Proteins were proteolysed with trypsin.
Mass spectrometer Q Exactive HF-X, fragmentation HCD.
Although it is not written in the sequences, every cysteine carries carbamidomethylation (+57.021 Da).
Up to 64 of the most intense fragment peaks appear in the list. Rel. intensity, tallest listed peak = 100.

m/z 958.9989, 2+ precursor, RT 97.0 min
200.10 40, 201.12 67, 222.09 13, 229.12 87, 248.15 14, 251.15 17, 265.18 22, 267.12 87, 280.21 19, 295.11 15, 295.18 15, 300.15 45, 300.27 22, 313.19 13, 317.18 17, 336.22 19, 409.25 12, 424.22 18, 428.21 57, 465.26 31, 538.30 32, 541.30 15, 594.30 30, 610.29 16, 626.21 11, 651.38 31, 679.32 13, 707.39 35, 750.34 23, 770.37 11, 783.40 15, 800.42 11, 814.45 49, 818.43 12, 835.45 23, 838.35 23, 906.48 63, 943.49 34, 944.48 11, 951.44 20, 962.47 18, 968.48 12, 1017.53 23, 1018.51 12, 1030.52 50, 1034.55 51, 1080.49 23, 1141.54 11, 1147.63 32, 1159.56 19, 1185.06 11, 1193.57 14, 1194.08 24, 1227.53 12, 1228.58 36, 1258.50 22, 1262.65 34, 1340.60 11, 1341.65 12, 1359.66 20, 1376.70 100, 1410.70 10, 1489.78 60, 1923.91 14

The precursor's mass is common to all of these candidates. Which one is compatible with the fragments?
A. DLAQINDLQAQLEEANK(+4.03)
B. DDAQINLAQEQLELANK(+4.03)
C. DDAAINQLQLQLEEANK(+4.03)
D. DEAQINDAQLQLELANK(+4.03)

Choice A (DLAQINDLQAQLEEANK(+4.03)). Matched fragment ions of the b and y series: 17 for A, 4 for B, 6 for C and 2 for D.

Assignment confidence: 0.99
Marked peaks: 265.18 y2, 336.22 y3, 465.26 y4, 594.30 y5, 707.39 y6, 835.45 y7, 906.48 y8, 1034.55 y9, 1147.63 y10, 1262.65 y11, 1376.70 y12, 1489.78 y13, 229.12 b2, 300.15 b3, 428.21 b4, 541.30 b5, 770.37 b7, 248.15 y2-NH3, 818.43 y7-NH3, 1359.66 y12-NH3, 800.42 y14-H2O++, 201.12 a2, 200.10 internal AQ, 313.19 internal LAQ